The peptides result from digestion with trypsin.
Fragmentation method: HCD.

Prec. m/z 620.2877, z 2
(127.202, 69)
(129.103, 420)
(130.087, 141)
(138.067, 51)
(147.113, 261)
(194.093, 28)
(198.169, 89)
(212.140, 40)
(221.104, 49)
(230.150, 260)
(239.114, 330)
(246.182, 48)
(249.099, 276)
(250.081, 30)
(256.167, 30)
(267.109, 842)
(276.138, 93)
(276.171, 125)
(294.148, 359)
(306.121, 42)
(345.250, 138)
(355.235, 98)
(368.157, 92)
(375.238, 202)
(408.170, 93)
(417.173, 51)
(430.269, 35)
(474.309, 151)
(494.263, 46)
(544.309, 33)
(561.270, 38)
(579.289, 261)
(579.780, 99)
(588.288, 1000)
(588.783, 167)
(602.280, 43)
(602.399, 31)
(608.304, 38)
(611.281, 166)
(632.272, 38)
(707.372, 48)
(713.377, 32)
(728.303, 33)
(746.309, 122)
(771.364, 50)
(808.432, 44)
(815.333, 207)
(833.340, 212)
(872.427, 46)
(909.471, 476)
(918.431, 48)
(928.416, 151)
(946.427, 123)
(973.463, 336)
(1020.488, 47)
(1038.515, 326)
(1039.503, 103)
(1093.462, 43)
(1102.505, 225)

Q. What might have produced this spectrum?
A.
1. HETTYNSIM(ox)K [0.99]

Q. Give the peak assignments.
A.
y1 147.113
y2 294.148
y4 494.263
y5 608.304
y6 771.364
y7 872.427
y8 973.463
y9 1102.505
b2 267.109
b3 368.157
b5 632.272
b6 746.309
b7 833.340
b7^2 417.173
b8 946.427
b9 1093.462
y1-H2O 129.103
y1-NH3 130.087
y2-CH4SO 230.150
y2-H2O 276.138
y4-CH4SO 430.269
y5-CH4SO 544.309
y6-CH4SO 707.372
y8-CH4SO 909.471
y9-CH4SO 1038.515
b2-H2O 249.099
b6-H2O 728.303
b7-H2O 815.333
b7-H2O^2 408.170
b8-H2O 928.416
a2 239.114
a8 918.431
precursor-CH4SO^2 588.288
precursor-H2O^2 611.281

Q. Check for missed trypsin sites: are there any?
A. No site was missed.

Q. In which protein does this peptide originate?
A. Actin (ACT, Q6UUX0), residues 276 to 285; the same sequence is also encoded elsewhere (other genes: 6).

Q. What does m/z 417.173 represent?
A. m/z 417.173: b7^2, the first 7 residues (HETTYNS), charge 2+.